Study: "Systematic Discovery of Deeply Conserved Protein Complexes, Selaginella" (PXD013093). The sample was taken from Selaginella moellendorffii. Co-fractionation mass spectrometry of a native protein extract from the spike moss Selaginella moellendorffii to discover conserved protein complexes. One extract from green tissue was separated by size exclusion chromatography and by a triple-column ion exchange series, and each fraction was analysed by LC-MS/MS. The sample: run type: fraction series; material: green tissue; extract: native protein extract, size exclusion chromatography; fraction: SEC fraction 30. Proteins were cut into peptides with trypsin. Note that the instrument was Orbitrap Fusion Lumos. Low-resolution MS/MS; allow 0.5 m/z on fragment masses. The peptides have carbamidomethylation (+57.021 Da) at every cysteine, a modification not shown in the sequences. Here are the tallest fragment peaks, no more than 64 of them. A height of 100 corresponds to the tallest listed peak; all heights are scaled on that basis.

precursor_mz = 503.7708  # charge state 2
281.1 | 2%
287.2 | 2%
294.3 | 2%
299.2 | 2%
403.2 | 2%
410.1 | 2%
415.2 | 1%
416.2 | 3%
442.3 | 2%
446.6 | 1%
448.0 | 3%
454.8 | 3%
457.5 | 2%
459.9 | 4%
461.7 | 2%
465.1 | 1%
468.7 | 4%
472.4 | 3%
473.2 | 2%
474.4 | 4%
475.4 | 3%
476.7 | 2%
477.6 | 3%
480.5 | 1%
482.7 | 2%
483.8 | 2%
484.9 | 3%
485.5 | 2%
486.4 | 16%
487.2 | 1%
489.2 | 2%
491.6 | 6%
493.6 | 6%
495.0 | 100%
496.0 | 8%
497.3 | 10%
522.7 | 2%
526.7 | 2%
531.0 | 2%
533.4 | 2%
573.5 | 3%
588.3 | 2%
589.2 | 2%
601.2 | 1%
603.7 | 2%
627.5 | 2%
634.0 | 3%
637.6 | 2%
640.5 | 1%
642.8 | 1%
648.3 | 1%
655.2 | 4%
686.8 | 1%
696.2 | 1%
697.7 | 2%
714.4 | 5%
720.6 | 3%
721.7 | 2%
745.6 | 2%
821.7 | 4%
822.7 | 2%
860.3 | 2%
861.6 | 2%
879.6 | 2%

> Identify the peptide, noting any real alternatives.
1. ANTFVAQQK, secure

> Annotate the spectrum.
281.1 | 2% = unassigned
287.2 | 2% = unassigned
294.3 | 2% = unassigned
299.2 | 2% = unassigned
403.2 | 2% = unassigned
410.1 | 2% = unassigned
415.2 | 1% = unassigned
416.2 | 3% = unassigned
442.3 | 2% = unassigned
446.6 | 1% = unassigned
448.0 | 3% = unassigned
454.8 | 3% = unassigned
457.5 | 2% = unassigned
459.9 | 4% = unassigned
461.7 | 2% = unassigned
465.1 | 1% = unassigned
468.7 | 4% = unassigned
472.4 | 3% = unassigned
473.2 | 2% = unassigned
474.4 | 4% = y4
475.4 | 3% = unassigned
476.7 | 2% = unassigned
477.6 | 3% = unassigned
480.5 | 1% = unassigned
482.7 | 2% = unassigned
483.8 | 2% = unassigned
484.9 | 3% = unassigned
485.5 | 2% = unassigned
486.4 | 16% = unassigned
487.2 | 1% = unassigned
489.2 | 2% = unassigned
491.6 | 6% = unassigned
493.6 | 6% = unassigned
495.0 | 100% = p-H2O++
496.0 | 8% = unassigned
497.3 | 10% = unassigned
522.7 | 2% = unassigned
526.7 | 2% = unassigned
531.0 | 2% = unassigned
533.4 | 2% = unassigned
573.5 | 3% = y5
588.3 | 2% = unassigned
589.2 | 2% = unassigned
601.2 | 1% = unassigned
603.7 | 2% = unassigned
627.5 | 2% = unassigned
634.0 | 3% = unassigned
637.6 | 2% = unassigned
640.5 | 1% = unassigned
642.8 | 1% = unassigned
648.3 | 1% = unassigned
655.2 | 4% = unassigned
686.8 | 1% = unassigned
696.2 | 1% = unassigned
697.7 | 2% = unassigned
714.4 | 5% = unassigned
720.6 | 3% = y6
721.7 | 2% = unassigned
745.6 | 2% = unassigned
821.7 | 4% = y7
822.7 | 2% = y7 iso1
860.3 | 2% = unassigned
861.6 | 2% = unassigned
879.6 | 2% = unassigned